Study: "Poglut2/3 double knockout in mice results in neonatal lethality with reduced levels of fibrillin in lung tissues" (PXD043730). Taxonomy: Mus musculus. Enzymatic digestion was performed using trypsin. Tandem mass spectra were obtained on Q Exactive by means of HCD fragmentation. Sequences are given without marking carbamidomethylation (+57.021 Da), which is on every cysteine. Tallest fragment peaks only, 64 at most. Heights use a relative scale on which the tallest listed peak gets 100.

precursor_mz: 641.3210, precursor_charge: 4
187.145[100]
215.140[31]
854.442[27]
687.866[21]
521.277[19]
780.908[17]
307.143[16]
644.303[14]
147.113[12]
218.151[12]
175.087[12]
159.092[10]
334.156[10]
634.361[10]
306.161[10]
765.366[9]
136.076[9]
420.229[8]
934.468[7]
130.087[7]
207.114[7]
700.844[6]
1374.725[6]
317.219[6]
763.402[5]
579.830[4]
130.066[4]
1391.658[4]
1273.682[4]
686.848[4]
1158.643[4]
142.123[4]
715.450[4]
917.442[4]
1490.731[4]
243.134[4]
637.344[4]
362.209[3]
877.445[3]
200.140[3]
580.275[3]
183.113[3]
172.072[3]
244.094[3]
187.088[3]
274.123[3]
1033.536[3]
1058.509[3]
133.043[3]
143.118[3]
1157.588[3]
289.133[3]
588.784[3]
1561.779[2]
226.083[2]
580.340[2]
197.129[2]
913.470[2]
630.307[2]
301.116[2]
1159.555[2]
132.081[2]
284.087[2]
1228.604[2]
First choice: KAYWQVHMDQLEVGNELTLCK, 99%
Modifications: only the fixed ones
Elemental formula: C113H176N30O34S2
Monoisotopic mass: 2561.2407 Da
Precursor mass error: +5.5 ppm
Share of listed intensity explained: 32%
Cleavages seen: 14 of 20
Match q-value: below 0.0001
Measured neutral mass: 2561.255 Da
Order not shown by the fragments: K1-A2, Y3-H7, M8-D9
Ion assignments: 147.113 (y1), 307.143 (y2), 420.229 (y3), 521.277 (y4), 634.361 (y5), 763.402 (y6), 877.445 (y7), 934.468 (y8), 1033.536 (y9), 200.140 (b2), 913.470 (b7), 580.275 (b9(2+)), 644.303 (b10(2+)), 700.844 (b11(2+)), 765.366 (b12(2+)), 130.087 (y1-17), 289.133 (y2-18), 917.442 (y8-17), 183.113 (b2-17), 301.116 (internal-GNE), 133.043 (imm C(cam)), 136.076 (imm Y), 159.092 (imm W)
Likely also present: TIFWTDSQLDRIEVAK, charge 3, m/z 641.34; its peaks: 215.140 (b2), 218.151 (y2), 317.219 (y3), 362.209 (b3), 715.450 (y6), 1273.682 (y11), 1374.725 (y12)